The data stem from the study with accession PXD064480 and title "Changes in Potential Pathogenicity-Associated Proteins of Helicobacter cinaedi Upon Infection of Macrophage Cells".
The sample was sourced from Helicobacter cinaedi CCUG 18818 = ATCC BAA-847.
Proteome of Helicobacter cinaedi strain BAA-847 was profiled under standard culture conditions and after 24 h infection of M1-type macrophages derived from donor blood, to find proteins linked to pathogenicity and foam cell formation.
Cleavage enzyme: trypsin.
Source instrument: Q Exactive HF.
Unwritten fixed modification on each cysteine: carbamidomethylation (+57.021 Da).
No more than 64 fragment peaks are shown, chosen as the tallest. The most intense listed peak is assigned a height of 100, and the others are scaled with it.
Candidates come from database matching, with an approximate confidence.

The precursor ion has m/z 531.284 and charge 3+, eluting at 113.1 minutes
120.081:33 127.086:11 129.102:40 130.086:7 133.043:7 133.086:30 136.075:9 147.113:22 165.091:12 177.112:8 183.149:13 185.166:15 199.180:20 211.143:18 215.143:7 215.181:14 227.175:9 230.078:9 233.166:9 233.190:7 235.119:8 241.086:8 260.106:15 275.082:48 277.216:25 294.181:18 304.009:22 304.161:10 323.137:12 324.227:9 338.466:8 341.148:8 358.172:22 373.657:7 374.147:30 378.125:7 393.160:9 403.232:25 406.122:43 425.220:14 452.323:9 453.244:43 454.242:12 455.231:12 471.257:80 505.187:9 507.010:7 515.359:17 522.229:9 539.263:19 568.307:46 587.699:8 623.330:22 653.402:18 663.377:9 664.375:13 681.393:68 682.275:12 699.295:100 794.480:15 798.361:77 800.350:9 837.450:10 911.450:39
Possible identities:
1) DNKLPILVCNMFK (0.99)
Modified residues: only the fixed ones
Elemental formula: C71H118N18O19S2
Calculated mass: 1590.8262 Da
Protein's organism: Helicobacter cinaedi
Residues whose order the peaks leave open: D1-N2
Assigned peaks:
120.081 33 F immonium
127.086 11 ?
129.102 40 y_1-H2O
130.086 7 y_1-NH3
133.043 7 C(cam) immonium
133.086 30 ?
136.075 9 ?
147.113 22 y_1
165.091 12 ?
177.112 8 ?
183.149 13 int LP-CO
185.166 15 ?
199.180 20 int IL-CO
211.143 18 int LP
215.143 7 ?
215.181 14 ?
227.175 9 int IL
230.078 9 b_2
233.166 9 ?
233.190 7 ?
235.119 8 ?
241.086 8 ?
260.106 15 int VC
275.082 48 int CN
277.216 25 ?
294.181 18 y_2
304.009 22 ?
304.161 10 ?
323.137 12 ?
324.227 9 int LPI
338.466 8 ?
341.148 8 b_3-NH3
358.172 22 b_3
373.657 7 ?
374.147 30 int VCN
378.125 7 ?
393.160 9 int NMF
403.232 25 ?
406.122 43 int CNM
425.220 14 y_3
452.323 9 int KLPI
453.244 43 b_4-H2O
454.242 12 ?
455.231 12 ?
471.257 80 b_4
505.187 9 int VCNM
507.010 7 ?
515.359 17 ?
522.229 9 ?
539.263 19 y_4
568.307 46 b_5
587.699 8 ?
623.330 22 ?
653.402 18 a_6
663.377 9 b_6-H2O
664.375 13 b_6-NH3
681.393 68 b_6
682.275 12 y_5-NH3
699.295 100 y_5
794.480 15 b_7
798.361 77 y_6
800.350 9 ?
837.450 10 ?
911.450 39 y_7